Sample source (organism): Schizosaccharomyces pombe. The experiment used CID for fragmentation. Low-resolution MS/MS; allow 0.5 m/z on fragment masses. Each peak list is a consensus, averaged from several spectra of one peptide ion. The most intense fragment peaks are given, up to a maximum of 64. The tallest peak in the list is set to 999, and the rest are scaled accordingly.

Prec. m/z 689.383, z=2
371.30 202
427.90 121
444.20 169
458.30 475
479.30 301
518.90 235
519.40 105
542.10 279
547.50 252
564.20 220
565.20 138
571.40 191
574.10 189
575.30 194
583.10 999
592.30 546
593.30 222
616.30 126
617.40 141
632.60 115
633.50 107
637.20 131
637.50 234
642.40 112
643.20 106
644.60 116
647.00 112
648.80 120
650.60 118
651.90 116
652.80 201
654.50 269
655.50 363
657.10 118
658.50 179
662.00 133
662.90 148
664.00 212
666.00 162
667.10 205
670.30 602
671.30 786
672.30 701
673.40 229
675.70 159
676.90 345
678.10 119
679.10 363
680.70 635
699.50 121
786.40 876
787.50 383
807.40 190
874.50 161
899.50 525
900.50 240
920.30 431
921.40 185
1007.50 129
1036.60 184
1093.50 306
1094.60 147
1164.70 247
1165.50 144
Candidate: NVAGHLSGAISPVR
Estimated probability: 99%
Modifications: none; Matched intensity: 55%; Bonds covered: 11 of 13; From protein: Catalase (cta1, P55306); Position in protein: 450-463; Protein's organism: Schizosaccharomyces pombe
Annotation:
- y3, 371.30
- y4, 458.30
- b5, 479.30
- y10^2, 518.90
- y11^2, 547.50
- a6, 564.20
- y5, 571.40
- b6-NH3, 575.30
- y12^2, 583.10
- b6, 592.30
- b6 isotope, 593.30
- y13^2, 632.60
- y6, 642.40
- b7, 679.10
- precursor-H2O^2, 680.70
- y7, 699.50
- y8, 786.40
- y8 isotope, 787.50
- b9, 807.40
- y9, 899.50
- y9 isotope, 900.50
- b10, 920.30
- b10 isotope, 921.40
- b11, 1007.50
- y10, 1036.60
- y11, 1093.50
- y11 isotope, 1094.60
- y12, 1164.70
- y12 isotope, 1165.50